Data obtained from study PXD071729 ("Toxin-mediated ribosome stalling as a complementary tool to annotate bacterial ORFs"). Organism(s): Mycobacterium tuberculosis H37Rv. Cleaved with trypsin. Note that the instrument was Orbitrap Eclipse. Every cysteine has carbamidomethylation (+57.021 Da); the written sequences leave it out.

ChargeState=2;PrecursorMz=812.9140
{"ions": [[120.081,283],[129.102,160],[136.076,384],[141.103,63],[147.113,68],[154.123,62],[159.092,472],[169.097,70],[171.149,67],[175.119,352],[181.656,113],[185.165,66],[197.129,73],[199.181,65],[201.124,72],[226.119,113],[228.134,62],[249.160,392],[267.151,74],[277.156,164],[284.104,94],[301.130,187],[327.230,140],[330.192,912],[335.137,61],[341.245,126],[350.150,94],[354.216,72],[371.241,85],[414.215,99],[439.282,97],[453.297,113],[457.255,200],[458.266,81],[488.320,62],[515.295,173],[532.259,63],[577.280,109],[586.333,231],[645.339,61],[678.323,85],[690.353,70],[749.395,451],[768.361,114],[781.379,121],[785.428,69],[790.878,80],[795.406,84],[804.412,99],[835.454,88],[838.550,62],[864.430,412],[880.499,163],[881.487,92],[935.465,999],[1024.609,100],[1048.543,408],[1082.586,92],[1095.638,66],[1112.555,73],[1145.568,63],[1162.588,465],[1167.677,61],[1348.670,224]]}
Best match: LYWNLADYAGSPVR
Certainty: 99%
Modified residues: none
Theoretical neutral mass: 1623.8045 Da
Explained intensity: 55%
Backbone bonds with an ion: 10 of 13
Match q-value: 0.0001
Source protein: Uncharacterized protein Rv3766 (Rv3766, O69731)
Position in protein: 112-125
Peak identities: 935.465 -> y9 | 159.092 -> immonium W | 1162.588 -> y11 | 749.395 -> y7 | 864.430 -> y8 | 1048.543 -> y10 | 249.160 -> a2 | 136.076 -> immonium Y | 175.119 -> y1 | 586.333 -> y6 | 1348.670 -> y12 | 301.130 -> internal WN | 515.295 -> y5 | 277.156 -> b2 | 577.280 -> b4 | 414.215 -> internal WNL | 350.150 -> internal YW | 371.241 -> y3 | 197.129 -> internal PV | 354.216 -> y3-NH3 | 1145.568 -> y11-NH3 | 228.134 -> internal NL